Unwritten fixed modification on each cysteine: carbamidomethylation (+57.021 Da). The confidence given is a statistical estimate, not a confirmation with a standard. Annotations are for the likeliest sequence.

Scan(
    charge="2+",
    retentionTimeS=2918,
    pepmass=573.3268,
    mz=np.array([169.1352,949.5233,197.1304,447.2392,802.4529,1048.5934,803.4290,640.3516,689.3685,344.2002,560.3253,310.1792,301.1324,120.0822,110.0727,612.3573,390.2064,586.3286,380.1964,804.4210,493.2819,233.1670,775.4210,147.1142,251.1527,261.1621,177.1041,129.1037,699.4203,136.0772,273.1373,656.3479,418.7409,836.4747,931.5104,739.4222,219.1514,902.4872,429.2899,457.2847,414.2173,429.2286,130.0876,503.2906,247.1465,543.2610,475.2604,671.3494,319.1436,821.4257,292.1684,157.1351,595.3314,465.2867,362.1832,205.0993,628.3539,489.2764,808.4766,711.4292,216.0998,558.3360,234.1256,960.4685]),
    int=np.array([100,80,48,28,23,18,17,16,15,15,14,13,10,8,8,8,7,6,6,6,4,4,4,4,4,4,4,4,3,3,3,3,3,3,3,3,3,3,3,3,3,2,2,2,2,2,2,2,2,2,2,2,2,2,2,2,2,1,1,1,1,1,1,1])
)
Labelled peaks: 147.1142 (y1) | 310.1792 (y2) | 447.2392 (y3) | 560.3253 (y4) | 689.3685 (y5) | 802.4529 (y6) | 949.5233 (y7) | 475.2604 (y7 2+) | 1048.5934 (y8) | 197.1304 (b2) | 344.2002 (b3) | 457.2847 (b4) | 586.3286 (b5) | 699.4203 (b6) | 836.4747 (b7) | 418.7409 (b7 2+) | 129.1037 (y1-H2O) | 130.0876 (y1-NH3) | 292.1684 (y2-H2O) | 429.2286 (y3-H2O) | 931.5104 (y7-H2O) | 169.1352 (a2) | 429.2899 (a4) | 558.3360 (a5) | 808.4766 (a7) | 219.1514 (internal-VF-CO) | 233.1670 (internal-FL-CO) | 247.1465 (internal-VF) | 251.1527 (internal-IH) | 261.1621 (internal-FL) | 273.1373 (internal-HY-CO) | 301.1324 (internal-HY) | 362.1832 (internal-EIH-H2O) | 380.1964 (internal-EIH) | 390.2064 (internal-FLE) | 414.2173 (internal-IHY) | 489.2764 (internal-VFLE) | 493.2819 (internal-LEIH) | 503.2906 (internal-FLEI) | 543.2610 (internal-EIHY) | 110.0727 (imm. H) | 120.0822 (imm. F) | 136.0772 (imm. Y)
Peptide call: PVFLEIHYK [very strong]
PTMs: none | Calculated monoisotopic mass: 1144.6281 Da | Error: +9.6 ppm | Protein: Cytosol aminopeptidase (LAP3, P28838) | Residues: 259-267 | Precursor neutral mass: 1144.639 Da

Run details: Species: Homo sapiens. The fragments were produced by HCD.